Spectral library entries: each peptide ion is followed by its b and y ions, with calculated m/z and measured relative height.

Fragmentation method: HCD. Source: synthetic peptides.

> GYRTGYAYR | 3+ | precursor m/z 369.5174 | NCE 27
175.119 223 = y1+
205.113 56 = y3++
221.092 23 = b2+
268.135 21 = b5++
286.645 23 = y4++
338.182 564 = y2+
349.666 15 = b6++
377.193 67 = b3+
409.219 1000 = y3+
443.730 572 = y7++
478.241 62 = b4+
525.262 162 = y8++
535.262 331 = b5+
572.283 162 = y4+
629.304 72 = y5+
698.326 176 = b6+
730.352 40 = y6+
769.363 15 = b7+

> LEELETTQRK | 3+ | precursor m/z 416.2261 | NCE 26
147.113 30 = y1+
216.140 63 = y3++
243.134 420 = b2+
266.664 14 = y4++
303.214 40 = y2+
317.188 100 = y5++
372.177 83 = b3+
381.709 123 = y6++
431.272 95 = y3+
438.251 313 = y7++
485.261 67 = b4+
502.772 796 = y8++
532.320 185 = y4+
567.293 1000 = y9++
633.368 384 = y5+
762.410 397 = y6+
875.495 141 = y7+

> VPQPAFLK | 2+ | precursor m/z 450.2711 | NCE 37
147.113 288 = y1+
197.128 107 = b2+
260.197 167 = y2+
288.181 24 = y5++
325.187 26 = b3+
400.737 156 = y7++
407.265 179 = y3+
478.302 98 = y4+
575.355 1000 = y5+
703.414 38 = y6+
800.466 52 = y7+

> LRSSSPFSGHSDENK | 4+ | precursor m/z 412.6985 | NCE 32
147.113 175 = y1+
261.156 203 = y2+
270.192 122 = b2+
314.674 46 = b6++
357.224 120 = b3+
365.162 216 = y6++
373.168 190 = y10+++
388.208 18 = b7++
390.198 96 = y3+
393.672 106 = y7++
437.188 530 = y8++
444.257 361 = b4+
505.225 57 = y4+
510.723 372 = y9++
531.289 1000 = b5+
559.249 166 = y10++
592.257 307 = y5+
729.316 65 = y6+
786.338 106 = y7+
873.370 227 = y8+
1020.438 96 = y9+

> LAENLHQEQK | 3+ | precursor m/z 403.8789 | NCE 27
147.113 124 = y1+
185.128 115 = b2+
275.171 60 = y2+
335.169 32 = y5++
391.711 39 = y6++
404.214 167 = y3+
448.733 146 = y7++
513.254 350 = y8++
532.262 102 = b9++
532.273 102 = y4+
548.773 1000 = y9++
669.331 173 = y5+
782.416 50 = y6+
896.458 66 = y7+

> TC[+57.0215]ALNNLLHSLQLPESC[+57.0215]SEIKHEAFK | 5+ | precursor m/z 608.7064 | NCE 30
147.113 129 = y1+
183.113 10 = y3++
262.086 179 = b2+
294.181 68 = y2+
316.164 13 = y5++
333.123 147 = b3+
365.218 117 = y3+
380.211 13 = y6++
436.753 19 = y7++
446.207 55 = b4+
494.261 56 = y4+
519.263 42 = b9++
521.249 539 = y13+++
544.790 21 = y9++
560.250 29 = b5+
562.779 177 = b10++
619.322 80 = b11++
624.806 52 = y10++
631.320 117 = y5+
668.322 286 = y11++
668.335 286 = y17+++
683.351 194 = b12++
732.843 208 = y12++
759.415 105 = y6+
781.369 1000 = y13++
787.377 23 = b7+
789.411 23 = y20+++
827.425 40 = y21+++
837.911 55 = y14++
865.439 49 = y22+++
872.499 51 = y7+
1088.573 63 = y9+
1237.636 67 = b11+
1335.636 18 = y11+

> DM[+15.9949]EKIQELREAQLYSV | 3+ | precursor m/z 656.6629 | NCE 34
118.086 361 = y1+
205.118 1000 = y2+
263.070 173 = b2+
368.182 51 = y3+
392.112 119 = b3+
520.207 43 = b4+
580.292 15 = b9++
604.320 17 = y10++
633.291 57 = b5+
644.814 36 = b10++
680.332 170 = b11++
744.362 595 = b12++
800.904 198 = b13++
882.435 26 = b14++
890.392 25 = b7+
1003.477 28 = b8+

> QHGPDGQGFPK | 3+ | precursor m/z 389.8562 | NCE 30
122.586 5 = y2++
147.113 170 = y1+
244.166 1000 = y2+
266.125 89 = b2+
268.117 19 = b5++
296.627 28 = b6++
323.146 148 = b3+
391.234 77 = y3+
448.255 336 = y4+
535.226 26 = b5+
576.314 19 = y5+
592.247 115 = b6+
633.336 44 = y6+
748.362 21 = y7+
777.327 8 = b8+

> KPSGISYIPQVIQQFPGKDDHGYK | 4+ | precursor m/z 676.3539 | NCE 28
147.113 8 = y1+
157.097 2 = b3++
226.155 9 = b2+
242.150 11 = b5++
285.666 2 = b6++
310.176 8 = y2+
313.187 3 = b3+
367.198 47 = y3+
370.208 15 = b4+
423.740 16 = b8++
472.266 14 = b9++
473.893 2 = y12+++
483.293 24 = b5+
504.257 73 = y4+
508.743 40 = y9++
511.588 18 = y13+++
536.295 23 = b10++
544.611 4 = y14+++
570.325 60 = b6+
582.278 14 = y10++
585.830 21 = b11++
619.283 15 = y5+
619.648 1000 = y16+++
642.372 3 = b12++
646.307 16 = y11++
657.343 18 = y17+++
706.401 5 = b13++
710.336 52 = y12++
733.388 443 = b7+
766.878 164 = y13++
816.412 166 = y14++
846.472 409 = b8+
862.405 3 = y7+
880.442 52 = y15++
919.427 8 = y8+
928.968 421 = y16++
1016.480 64 = y9+
1071.583 22 = b10+
1163.548 14 = y10+
1170.652 9 = b11+
1291.607 7 = y11+
1419.665 6 = y12+
1532.749 3 = y13+

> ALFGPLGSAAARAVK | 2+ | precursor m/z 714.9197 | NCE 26
147.113 103 = y1+
185.128 127 = b2+
246.181 18 = y2+
317.218 26 = y3+
332.197 47 = b3+
387.235 18 = y8++
389.218 92 = b4+
415.746 12 = y9++
473.319 20 = y4+
486.271 33 = b5+
520.814 429 = y11++
544.357 39 = y5+
549.325 538 = y12++
556.814 10 = b12++
592.333 94 = b13++
599.355 70 = b6+
615.394 54 = y6+
622.859 1000 = y13++
641.867 52 = b14++
656.377 40 = b7+
679.401 71 = y14++
686.431 82 = y7+
743.409 19 = b8+
773.463 115 = y8+
830.484 276 = y9+
943.568 25 = y10+
956.520 14 = b11+
1040.621 192 = y11+
1097.643 171 = y12+
1183.658 28 = b13+
1244.711 64 = y13+
1282.727 46 = b14+

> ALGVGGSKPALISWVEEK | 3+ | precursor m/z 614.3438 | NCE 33
147.113 729 = y1+
185.128 1000 = b2+
242.150 881 = b3+
276.155 219 = y2+
341.218 200 = b4+
389.193 83 = y6++
398.240 171 = b5+
405.198 167 = y3+
476.285 96 = b11++
504.266 219 = y4+
542.293 79 = b7+
586.322 243 = y10++
650.369 127 = y11++
722.396 318 = y13++
750.906 558 = y14++
777.378 438 = y6+
783.438 130 = b16++
800.441 322 = y15++
828.951 803 = y16++
885.493 966 = y17++
890.462 146 = y7+
1171.636 513 = y10+

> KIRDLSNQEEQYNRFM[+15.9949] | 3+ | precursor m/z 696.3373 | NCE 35
166.053 699 = y1+
313.122 178 = y2+
357.219 204 = b6++
398.287 142 = b3+
414.240 412 = b7++
469.223 255 = y3+
478.270 388 = b8++
513.314 298 = b4+
542.791 254 = b9++
583.266 838 = y4+
607.312 234 = b10++
626.398 191 = b5+
713.430 276 = b6+
746.329 1000 = y5+
827.473 915 = b7+
874.388 535 = y6+
955.532 327 = b8+
1003.430 464 = y7+
1084.575 229 = b9+
1132.473 145 = y8+
1213.617 133 = b10+

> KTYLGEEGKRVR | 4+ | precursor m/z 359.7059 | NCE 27
175.119 33 = y1+
205.806 6 = y5+++
215.648 3 = y3++
230.150 15 = b2+
248.821 2 = y6+++
274.187 11 = y2+
279.695 9 = y4++
291.835 3 = y7+++
308.206 139 = y5++
310.842 31 = y8+++
348.537 6 = y9+++
372.727 294 = y6++
393.213 223 = b3+
430.288 4 = y3+
437.249 203 = y7++
465.759 1000 = y8++
506.297 23 = b4+
522.301 138 = y9++
563.319 27 = b5+
603.833 14 = y10++
615.405 4 = y5+
692.361 10 = b6+